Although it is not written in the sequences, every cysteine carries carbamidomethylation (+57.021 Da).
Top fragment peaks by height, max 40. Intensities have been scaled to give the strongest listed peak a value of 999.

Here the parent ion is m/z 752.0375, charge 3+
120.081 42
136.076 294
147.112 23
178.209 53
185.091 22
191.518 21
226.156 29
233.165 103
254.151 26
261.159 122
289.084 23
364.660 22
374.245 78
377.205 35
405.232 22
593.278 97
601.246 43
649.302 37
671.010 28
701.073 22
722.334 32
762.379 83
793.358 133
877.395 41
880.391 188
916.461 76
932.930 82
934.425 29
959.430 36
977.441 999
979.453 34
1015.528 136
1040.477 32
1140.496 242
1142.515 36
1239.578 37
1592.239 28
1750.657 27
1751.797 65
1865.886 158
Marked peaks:
* 147.112 = y1 +K
* 377.205 = y3 +TE
* 593.278 = y5 +TD
* 793.358 = y7 +AE
* 880.391 = y8 +S
* 977.441 = y9 +P
* 1140.496 = y10 +Y
* 1239.578 = y11 +V
* 261.159 = b2 +IF
* 374.245 = b3 +L
* 762.379 = b6 +IDC
* 916.461 = b8 +PG
* 1015.528 = b9 +V
* 959.430 = y9-H2O
* 233.165 = a2
* 185.091 = internal PS
* 254.151 = internal PGV
* 601.246 = internal PSAETD
* 120.081 = Imm-F
* 136.076 = Imm-Y
Plausible peptides: {"IFLIDCPGVVYPSAETDTEK": 0.99}
Modifications: only the fixed ones; Error: +1.4 ppm; Explained intensity: 77%; Bonds covered: 12 of 19; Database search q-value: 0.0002; Precursor neutral mass: 2253.091 Da; Order taken from the database: I1-F2, I4-C6, P7-G8, A14-E15, T16-D17, T18-E19

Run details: The study's record names Spodoptera frugiperda and Trichoplusia ni. Recorded for this sample: strain: High Five; material: cells; extract: tryptic peptides, high pH reversed-phase prefractionated; method: MaxQuant Andromeda peak list, HCD FTMS. Peptides were generated by digestion with trypsin. Processing: isotope clusters collapsed and converted to charge 1; other peaks left as measured.